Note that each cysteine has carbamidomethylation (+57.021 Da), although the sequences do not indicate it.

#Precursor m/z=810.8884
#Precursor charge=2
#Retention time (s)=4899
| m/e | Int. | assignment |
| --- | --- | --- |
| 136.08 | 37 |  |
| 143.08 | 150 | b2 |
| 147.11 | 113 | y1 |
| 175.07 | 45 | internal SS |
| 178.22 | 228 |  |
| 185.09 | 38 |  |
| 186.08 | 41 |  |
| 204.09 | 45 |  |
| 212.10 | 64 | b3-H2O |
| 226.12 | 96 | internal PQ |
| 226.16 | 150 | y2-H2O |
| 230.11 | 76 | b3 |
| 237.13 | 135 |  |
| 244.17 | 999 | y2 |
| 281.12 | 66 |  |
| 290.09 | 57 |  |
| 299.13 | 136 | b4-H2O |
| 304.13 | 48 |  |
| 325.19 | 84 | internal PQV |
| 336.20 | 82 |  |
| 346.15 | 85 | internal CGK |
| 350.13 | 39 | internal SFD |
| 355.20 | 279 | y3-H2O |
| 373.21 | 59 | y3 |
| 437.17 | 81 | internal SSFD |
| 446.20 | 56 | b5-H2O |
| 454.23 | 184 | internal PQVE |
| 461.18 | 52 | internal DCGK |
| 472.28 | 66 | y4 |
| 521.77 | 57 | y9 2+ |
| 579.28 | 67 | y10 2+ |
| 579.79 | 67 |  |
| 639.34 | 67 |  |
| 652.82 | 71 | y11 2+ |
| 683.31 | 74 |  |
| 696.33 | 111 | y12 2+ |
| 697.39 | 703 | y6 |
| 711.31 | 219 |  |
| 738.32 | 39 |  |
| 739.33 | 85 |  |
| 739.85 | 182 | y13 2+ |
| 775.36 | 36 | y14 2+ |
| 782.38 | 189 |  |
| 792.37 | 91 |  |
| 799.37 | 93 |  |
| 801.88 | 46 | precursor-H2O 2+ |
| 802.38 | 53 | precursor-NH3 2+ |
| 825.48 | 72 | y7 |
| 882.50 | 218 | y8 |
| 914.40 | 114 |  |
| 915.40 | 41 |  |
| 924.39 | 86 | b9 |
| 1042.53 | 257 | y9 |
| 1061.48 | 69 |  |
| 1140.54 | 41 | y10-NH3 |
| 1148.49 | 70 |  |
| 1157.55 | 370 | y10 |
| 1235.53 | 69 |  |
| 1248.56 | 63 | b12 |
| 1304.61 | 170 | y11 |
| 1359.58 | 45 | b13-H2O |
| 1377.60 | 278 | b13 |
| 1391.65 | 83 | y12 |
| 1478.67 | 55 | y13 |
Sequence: AASSFDCGKPQVEPK
Confidence: very high
Modifications: only the fixed ones
Molecular formula: C69H109N19O24S
Calculated mass: 1619.7614 Da
Bonds covered: 13 of 14
Source protein: Plasminogen (PLG, P12545)
Position in protein: 561-575
Neutral mass: 1619.762 Da
Residues whose order the peaks leave open: P10-Q11

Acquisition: The sample was obtained from Macaca mulatta. Recorded for this sample: material: depleted plasma; health: cortical injury of primary motor cortex; time: 14 days after injury (before second infusion). The proteins were cleaved with trypsin. The measurements used Orbitrap Fusion Lumos as the mass spectrometer and HCD for fragmentation.